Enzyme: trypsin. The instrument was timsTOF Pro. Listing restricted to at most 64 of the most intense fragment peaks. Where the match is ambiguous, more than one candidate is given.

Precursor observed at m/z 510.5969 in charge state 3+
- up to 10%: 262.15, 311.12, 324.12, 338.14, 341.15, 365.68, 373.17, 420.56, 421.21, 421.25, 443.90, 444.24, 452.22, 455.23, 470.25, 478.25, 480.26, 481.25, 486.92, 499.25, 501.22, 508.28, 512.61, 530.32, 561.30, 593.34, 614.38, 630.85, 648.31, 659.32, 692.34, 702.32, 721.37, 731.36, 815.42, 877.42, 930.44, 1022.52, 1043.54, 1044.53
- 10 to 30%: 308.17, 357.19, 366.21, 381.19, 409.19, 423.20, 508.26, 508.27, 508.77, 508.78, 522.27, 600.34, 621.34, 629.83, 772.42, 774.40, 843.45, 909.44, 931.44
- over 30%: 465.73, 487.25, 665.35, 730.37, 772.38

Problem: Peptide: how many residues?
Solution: The peptide is 14 residues long.

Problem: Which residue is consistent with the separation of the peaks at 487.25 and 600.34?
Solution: A residue mass of 113.08, that of leucine or isoleucine (L/I), matches the observed gap of 113.09.

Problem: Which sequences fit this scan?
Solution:
1) AEAHVLHGDIPQDK, 99%

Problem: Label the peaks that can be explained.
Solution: 341.15 = internal-PQD, 373.17 = y3-NH3, 381.19 = a4, 409.19 = b4, 421.25 = internal-AHVL, 423.20 = internal-LHGD, 443.90 = y12+++, 455.23 = y8++, 465.73 = b9++, 480.26 = a5, 486.92 = y13+++, 487.25 = y4, 508.26 = b5, 522.27 = b10++, 561.30 = y10++, 600.34 = y5, 621.34 = b6, 629.83 = y11++, 665.35 = y12++, 692.34 = b13++, 772.38 = y7, 815.42 = b8, 909.44 = y8, 930.44 = b9, 1022.52 = y9, 1043.54 = b10